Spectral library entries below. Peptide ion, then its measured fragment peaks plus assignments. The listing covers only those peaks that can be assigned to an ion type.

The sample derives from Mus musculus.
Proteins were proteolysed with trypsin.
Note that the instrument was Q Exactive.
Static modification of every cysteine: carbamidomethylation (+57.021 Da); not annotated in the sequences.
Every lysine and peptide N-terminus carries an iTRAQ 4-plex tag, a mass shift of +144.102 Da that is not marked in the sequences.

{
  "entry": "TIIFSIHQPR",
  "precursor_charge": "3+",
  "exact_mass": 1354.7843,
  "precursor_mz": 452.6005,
  "peaks": [[110.071, 66, "Imm-H"], [120.081, 62, "Imm-F"], [145.108, 31, "intact tag"], [158.092, 20, "y1-NH3"], [175.119, 100, "y1"], [246.156, 23, "b1"], [266.125, 28, "int HQ"], [269.148, 30, "y4(2+)"], [272.171, 47, "y2"], [359.241, 60, "b2"], [400.230, 31, "y3"], [444.330, 18, "a3"], [472.325, 55, "b3"], [537.289, 64, "y4"], [619.392, 14, "b4"], [650.372, 13, "y5"], [688.415, 22, "b5-H2O"], [737.406, 18, "y6"]]
}
Estimated probability: 99%

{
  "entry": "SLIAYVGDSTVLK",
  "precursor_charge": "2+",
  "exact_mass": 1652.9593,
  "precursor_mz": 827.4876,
  "peaks": [[136.076, 13, "Imm-Y"], [145.108, 24, "intact tag"], [204.146, 13, "a1"], [232.141, 57, "b1"], [235.108, 6, "int AY"], [272.124, 6, "int VGD"], [291.215, 92, "y1"], [317.230, 19, "a2"], [327.215, 9, "b2-H2O"], [345.225, 100, "b2"], [404.299, 82, "y2"], [430.314, 31, "a3"], [458.309, 65, "b3"], [503.367, 22, "y3"], [529.347, 76, "b4"], [604.416, 9, "y4"], [691.448, 30, "y5"], [806.474, 5, "y6"], [863.496, 26, "y7"], [962.563, 17, "y8"], [1125.624, 10, "y9"], [1196.664, 14, "y10"]]
}
Estimated probability: 99%

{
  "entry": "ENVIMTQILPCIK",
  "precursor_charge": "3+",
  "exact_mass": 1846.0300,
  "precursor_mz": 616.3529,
  "peaks": [[102.055, 11, "Imm-E"], [145.108, 19, "intact tag"], [242.150, 25, "int QI"], [258.091, 11, "int PC"], [274.187, 13, "y1-NH3"], [291.215, 75, "y1"], [331.195, 16, "y4(2+)"], [404.299, 100, "y2"], [459.270, 12, "a3"], [487.264, 51, "b3"], [564.330, 18, "y3"], [600.348, 49, "b4"], [661.383, 80, "y4"], [731.390, 22, "b5"], [814.425, 18, "b6-H2O"], [942.484, 11, "b7-H2O"]]
}
Estimated probability: 99%

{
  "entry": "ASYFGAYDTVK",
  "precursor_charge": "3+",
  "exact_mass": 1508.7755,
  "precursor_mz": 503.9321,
  "peaks": [[120.081, 23, "Imm-F"], [136.076, 100, "Imm-Y"], [145.109, 9, "intact tag"], [216.146, 8, "b1"], [251.103, 6, "int SY"], [279.097, 13, "int YD"], [291.214, 93, "y1"], [303.178, 11, "b2"], [390.283, 36, "y2"], [438.246, 26, "a3"], [448.232, 8, "b3-H2O"], [466.241, 44, "b3"], [491.331, 38, "y3"], [585.316, 14, "a4"], [588.348, 23, "y4-H2O"], [606.358, 29, "y4"], [613.310, 22, "b4"], [670.332, 78, "b5"], [713.373, 11, "a6"], [741.369, 36, "b6"], [751.414, 5, "y5-H2O"], [769.422, 6, "y5"]]
}
Estimated probability: 99%